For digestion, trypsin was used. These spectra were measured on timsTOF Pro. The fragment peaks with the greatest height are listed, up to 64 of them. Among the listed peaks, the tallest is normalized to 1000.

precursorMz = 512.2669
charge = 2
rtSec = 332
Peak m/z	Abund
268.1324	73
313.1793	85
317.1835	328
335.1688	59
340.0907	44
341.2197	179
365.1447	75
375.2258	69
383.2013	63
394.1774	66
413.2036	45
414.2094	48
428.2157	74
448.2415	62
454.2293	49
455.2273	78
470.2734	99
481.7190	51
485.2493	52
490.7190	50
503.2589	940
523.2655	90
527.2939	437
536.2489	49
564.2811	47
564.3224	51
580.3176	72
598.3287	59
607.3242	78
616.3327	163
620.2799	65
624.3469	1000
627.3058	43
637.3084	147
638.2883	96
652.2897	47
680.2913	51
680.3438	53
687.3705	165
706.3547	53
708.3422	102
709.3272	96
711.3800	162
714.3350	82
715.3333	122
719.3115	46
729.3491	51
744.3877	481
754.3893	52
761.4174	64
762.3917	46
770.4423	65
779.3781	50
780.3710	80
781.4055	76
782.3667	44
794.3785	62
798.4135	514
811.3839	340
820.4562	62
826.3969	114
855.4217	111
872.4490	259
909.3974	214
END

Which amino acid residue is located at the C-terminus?
Arginine (R)

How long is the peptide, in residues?
A total of 10 residues.

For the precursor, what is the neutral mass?
A neutral mass of 1022.519 Da follows from (m/z − 1.00728) × 2.

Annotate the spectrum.
y_4 (470.2734), y_5 +G (527.2939), y_6 +P (624.3469), y_7 +S (711.3800), y_8 +S (798.4135), y_9++ +P (448.2415), y_6-NH3 (607.3242), b_6-H2O (536.2489), parent-H2O++ (503.2589)

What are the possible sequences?
QPSSPGPTPR (high, 99%)

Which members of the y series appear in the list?
y4, y5, y6, y7, y8 and y9.

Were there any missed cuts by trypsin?
Zero.

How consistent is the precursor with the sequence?
Theory gives m/z 512.2645; the error is then +4.6 ppm.

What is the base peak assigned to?
m/z 624.3469 is due to y_6, that is, the last 6 residues (PGPTPR), charge 1+.